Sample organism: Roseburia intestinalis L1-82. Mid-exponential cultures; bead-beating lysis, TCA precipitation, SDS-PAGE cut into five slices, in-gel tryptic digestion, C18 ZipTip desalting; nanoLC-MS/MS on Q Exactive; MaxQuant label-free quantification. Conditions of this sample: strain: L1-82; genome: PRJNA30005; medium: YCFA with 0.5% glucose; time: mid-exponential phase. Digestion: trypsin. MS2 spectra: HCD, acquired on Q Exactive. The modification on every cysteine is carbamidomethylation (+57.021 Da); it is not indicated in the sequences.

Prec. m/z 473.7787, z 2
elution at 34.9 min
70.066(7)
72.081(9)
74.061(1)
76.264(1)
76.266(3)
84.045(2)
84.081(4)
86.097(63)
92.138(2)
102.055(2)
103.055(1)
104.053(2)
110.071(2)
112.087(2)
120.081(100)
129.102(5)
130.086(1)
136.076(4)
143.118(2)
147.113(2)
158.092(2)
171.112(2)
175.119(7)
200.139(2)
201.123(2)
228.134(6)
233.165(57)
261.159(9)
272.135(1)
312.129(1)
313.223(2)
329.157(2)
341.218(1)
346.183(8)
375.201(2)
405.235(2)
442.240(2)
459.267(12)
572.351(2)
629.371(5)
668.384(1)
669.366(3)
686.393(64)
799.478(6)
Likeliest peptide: FLGGILGNR, probability 0.99
Elemental formula: C43H71N13O11
Monoisotopic mass: 945.5396 Da
Error: +3.4 ppm
Backbone bonds with an ion: 7 of 8
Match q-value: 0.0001
Neutral mass: 945.543 Da
Order not shown by the fragments: G7-N8
Peak assignments: 86.097 is imm. L/I, 112.087 is imm. R-NH3, 120.081 is imm. F, 143.118 is internal LG-CO, 158.092 is y1-NH3, 171.112 is internal LG, 175.119 is y1, 228.134 is internal LGG, 233.165 is a2, 261.159 is b2, 272.135 is y2-NH3, 329.157 is y3-NH3, 341.218 is internal LGGI, 346.183 is y3, 375.201 is b4, 442.240 is y4-NH3, 459.267 is y4, 572.351 is y5, 629.371 is y6, 669.366 is y7-NH3, 686.393 is y7, 799.478 is y8